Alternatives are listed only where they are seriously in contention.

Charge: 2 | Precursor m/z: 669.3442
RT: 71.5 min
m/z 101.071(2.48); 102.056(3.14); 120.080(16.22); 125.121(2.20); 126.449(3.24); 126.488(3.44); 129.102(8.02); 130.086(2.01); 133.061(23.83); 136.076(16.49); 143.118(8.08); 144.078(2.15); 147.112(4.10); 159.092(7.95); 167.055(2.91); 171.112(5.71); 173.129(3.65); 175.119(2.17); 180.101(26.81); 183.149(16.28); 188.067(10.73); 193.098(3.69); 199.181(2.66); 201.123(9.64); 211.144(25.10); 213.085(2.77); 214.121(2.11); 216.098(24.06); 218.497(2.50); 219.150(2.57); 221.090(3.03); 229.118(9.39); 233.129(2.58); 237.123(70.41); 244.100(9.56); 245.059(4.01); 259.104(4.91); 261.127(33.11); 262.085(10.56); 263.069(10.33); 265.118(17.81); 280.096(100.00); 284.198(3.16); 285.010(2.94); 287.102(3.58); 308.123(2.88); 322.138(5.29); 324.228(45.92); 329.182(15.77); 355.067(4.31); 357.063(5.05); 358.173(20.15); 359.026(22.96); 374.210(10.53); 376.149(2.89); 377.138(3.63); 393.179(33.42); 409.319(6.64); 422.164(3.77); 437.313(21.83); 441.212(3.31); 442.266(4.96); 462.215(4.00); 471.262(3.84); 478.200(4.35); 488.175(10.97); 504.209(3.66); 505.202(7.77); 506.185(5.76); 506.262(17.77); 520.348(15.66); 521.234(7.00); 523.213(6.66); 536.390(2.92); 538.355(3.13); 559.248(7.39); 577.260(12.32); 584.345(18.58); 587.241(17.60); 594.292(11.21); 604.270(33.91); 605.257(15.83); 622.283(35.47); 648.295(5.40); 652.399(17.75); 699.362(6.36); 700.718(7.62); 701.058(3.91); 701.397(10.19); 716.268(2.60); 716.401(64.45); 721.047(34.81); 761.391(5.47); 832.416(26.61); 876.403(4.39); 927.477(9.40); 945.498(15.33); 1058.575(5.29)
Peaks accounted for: 280.096 (y2+), 237.123 (a2+), 716.401 (y6+), 324.228 (internal PIL), 622.283 (b6+), 604.270 (b6-H2O+), 393.179 (y3+), 261.127 (internal LM[+15.9949]), 832.416 (b8+), 211.144 (internal PI), 216.098 (y2-CH4SO+), 133.061 (y1+), 437.313 (internal PILL), 358.173 (internal GSNV), 584.345 (internal PILLM[+15.9949]), 265.118 (b2+), 506.262 (y4+), 652.399 (y6-CH4SO+), 136.076 (imm(Y)), 183.149 (internal PI-CO), 605.257 (b6-NH3+), 329.182 (y3-CH4SO+), 945.498 (b9+), 262.085 (y2-H2O+), 374.210 (internal LLM[+15.9949]), 263.069 (y2-NH3+), 927.477 (b9-H2O+), 505.202 (b5-H2O+), 523.213 (b5+), 699.362 (y6-NH3+), 506.185 (b5-NH3+), 322.138 (b3+), 1058.575 (b10+), 442.266 (y4-CH4SO+), 259.104 (internal GSN), 422.164 (internal YGSN), 193.098 (internal YG-CO), 221.090 (internal YG), 376.149 (y3-NH3+), 308.123 (internal YGS), 233.129 (internal LM[+15.9949]-CO)
Likeliest peptide: TYGSNVPILLM[+15.9949]N (prob. 99%)
Molecular formula: C59H96N14O19S; Monoisotopic mass: 1336.6697 Da; Error: +3.1 ppm; Backbone bonds with an ion: 8 of 11; From protein: UTP--glucose-1-phosphate uridylyltransferase (SMACR_04810, A0A8S8ZWD4); Residues: 168-179; Order taken from the database: T1-Y2, S4-N5, P7-I8

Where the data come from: Sampled organism(s): Sordaria macrospora. Experimental condition: strain: R19027 (wild type); genotype: wild type; genome: PRJNA391581; material: mycelium; time: 7 days; medium: BMM liquid medium; method: trypsin digestion, pH 8. The proteins were cleaved with trypsin.